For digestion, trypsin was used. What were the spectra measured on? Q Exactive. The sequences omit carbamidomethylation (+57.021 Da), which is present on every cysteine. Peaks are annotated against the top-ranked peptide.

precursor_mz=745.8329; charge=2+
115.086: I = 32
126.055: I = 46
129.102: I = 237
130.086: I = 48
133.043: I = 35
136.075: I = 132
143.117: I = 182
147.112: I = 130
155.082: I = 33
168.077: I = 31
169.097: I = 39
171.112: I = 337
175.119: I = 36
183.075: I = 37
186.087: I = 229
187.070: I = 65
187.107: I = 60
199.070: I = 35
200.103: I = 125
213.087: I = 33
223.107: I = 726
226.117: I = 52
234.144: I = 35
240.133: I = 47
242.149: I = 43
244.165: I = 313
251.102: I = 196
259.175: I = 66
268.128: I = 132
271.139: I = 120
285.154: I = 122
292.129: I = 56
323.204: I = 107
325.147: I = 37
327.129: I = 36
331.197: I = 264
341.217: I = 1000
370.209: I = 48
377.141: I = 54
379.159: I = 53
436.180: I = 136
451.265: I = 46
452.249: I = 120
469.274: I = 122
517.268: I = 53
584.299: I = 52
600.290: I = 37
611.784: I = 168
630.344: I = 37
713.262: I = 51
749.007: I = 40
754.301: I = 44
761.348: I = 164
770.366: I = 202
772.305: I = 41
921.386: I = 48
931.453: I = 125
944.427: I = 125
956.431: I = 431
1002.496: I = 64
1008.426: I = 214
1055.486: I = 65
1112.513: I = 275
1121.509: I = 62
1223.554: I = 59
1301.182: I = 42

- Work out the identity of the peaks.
  147.112 y1; 244.165 y2; 341.217 y3; 469.274 y4; 584.299 y5; 770.366 y7; 956.431 y9; 1055.486 y10; 1112.513 y11; 251.102 b2; 379.159 b3; 436.180 b4; 129.102 y1-H2O; 130.086 y1-NH3; 323.204 y3-H2O; 451.265 y4-H2O; 452.249 y4-NH3; 1223.554 y12-NH3; 611.784 y12-H2O++; 223.107 a2; 186.087 QG internal; 187.070 GE internal; 226.117 QP internal; 285.154 QGV internal; 292.129 YQ internal; 136.075 immonium Y

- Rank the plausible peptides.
  SYQGVGEGEDQPPK
Confidence: 90%